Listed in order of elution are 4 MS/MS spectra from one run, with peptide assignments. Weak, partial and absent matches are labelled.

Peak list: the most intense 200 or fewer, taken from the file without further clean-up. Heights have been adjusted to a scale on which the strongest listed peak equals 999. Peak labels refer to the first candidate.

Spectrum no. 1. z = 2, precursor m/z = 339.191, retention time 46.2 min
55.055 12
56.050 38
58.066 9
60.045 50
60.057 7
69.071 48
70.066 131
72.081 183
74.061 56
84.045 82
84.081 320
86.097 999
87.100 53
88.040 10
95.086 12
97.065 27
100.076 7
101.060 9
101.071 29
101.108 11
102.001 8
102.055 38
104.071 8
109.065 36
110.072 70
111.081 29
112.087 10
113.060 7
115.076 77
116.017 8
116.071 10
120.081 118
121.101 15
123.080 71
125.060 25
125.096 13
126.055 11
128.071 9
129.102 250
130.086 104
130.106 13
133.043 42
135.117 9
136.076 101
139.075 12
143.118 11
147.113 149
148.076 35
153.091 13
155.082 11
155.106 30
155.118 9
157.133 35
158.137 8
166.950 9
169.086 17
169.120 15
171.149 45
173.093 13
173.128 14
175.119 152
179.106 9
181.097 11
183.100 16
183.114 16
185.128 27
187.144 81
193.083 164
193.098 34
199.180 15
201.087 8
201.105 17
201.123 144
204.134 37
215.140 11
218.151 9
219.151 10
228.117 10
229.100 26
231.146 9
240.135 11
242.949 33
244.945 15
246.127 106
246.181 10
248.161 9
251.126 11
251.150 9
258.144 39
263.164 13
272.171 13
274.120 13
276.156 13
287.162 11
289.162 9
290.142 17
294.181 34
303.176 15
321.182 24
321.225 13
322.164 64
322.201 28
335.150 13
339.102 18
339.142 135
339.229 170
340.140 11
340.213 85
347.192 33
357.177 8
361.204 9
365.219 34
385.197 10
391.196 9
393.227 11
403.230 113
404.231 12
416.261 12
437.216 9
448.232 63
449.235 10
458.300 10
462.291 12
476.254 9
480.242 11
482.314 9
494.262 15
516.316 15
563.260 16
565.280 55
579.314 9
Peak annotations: none
Candidates: no peptide assigned
Measured neutral mass: 676.367 Da

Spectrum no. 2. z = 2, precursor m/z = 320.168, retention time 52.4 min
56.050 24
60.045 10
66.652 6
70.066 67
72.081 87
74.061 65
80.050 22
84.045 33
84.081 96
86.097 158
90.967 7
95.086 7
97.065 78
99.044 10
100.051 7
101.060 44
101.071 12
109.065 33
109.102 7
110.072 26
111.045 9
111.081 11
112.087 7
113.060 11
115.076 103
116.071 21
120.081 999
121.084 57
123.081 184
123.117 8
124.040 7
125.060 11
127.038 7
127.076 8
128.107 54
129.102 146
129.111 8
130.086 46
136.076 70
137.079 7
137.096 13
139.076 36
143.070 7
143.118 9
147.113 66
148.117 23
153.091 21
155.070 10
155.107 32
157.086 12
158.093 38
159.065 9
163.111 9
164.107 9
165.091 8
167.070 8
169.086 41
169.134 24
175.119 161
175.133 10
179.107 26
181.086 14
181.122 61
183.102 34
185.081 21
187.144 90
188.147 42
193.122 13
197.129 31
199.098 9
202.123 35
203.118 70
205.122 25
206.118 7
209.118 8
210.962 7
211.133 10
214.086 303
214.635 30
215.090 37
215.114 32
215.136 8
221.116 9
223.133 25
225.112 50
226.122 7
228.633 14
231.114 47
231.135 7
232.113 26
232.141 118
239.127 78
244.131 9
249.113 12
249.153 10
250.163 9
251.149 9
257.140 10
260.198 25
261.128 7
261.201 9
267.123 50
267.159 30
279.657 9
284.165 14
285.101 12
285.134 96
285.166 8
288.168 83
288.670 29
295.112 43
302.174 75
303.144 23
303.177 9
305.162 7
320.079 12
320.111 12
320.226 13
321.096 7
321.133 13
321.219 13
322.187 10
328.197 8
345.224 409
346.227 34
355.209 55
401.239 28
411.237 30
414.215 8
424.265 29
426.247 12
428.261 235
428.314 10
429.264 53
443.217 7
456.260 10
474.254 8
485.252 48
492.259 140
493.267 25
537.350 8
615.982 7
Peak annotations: none
Candidates: none found
Measured neutral mass: 638.321 Da

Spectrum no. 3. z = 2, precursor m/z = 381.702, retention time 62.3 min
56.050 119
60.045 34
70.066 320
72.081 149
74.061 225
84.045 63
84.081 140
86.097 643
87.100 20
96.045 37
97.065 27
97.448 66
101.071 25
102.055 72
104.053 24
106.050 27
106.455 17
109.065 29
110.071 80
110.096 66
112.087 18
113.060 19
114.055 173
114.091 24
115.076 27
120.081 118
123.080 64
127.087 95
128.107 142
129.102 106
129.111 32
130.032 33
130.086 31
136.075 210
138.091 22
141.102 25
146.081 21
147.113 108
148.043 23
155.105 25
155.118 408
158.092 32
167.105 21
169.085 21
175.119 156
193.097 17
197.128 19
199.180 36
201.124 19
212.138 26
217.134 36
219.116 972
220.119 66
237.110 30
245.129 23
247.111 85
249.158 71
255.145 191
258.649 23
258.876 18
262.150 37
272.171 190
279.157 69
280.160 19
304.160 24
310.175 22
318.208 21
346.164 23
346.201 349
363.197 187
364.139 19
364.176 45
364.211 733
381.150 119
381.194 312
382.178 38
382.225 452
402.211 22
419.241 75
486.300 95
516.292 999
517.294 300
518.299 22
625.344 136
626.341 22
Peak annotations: none
Candidates: unassigned
Measured neutral mass: 761.389 Da

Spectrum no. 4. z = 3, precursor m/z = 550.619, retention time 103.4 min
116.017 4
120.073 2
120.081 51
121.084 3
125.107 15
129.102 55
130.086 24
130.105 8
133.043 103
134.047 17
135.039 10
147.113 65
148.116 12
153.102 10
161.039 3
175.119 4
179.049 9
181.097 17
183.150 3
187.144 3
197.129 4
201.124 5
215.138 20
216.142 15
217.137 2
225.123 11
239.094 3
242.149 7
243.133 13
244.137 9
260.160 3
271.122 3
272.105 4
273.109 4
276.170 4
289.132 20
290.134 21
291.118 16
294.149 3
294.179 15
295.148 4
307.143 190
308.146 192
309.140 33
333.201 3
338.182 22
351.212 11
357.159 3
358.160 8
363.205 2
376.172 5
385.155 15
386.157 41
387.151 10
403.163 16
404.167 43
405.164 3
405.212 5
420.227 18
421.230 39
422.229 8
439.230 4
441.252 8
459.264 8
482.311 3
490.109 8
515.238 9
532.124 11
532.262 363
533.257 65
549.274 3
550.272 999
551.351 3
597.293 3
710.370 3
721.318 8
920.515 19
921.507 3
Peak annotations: none
Candidates: no peptide assigned
Measured neutral mass: 1648.835 Da

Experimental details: Sample source (organism): Mus musculus. Recorded for this sample: material: whole brain lysate immunoprecipitate; treatment: control IgG IP; extract: gel plug in-gel tryptic digest. The enzyme used for digestion was trypsin. MS/MS acquired on Q Exactive Plus.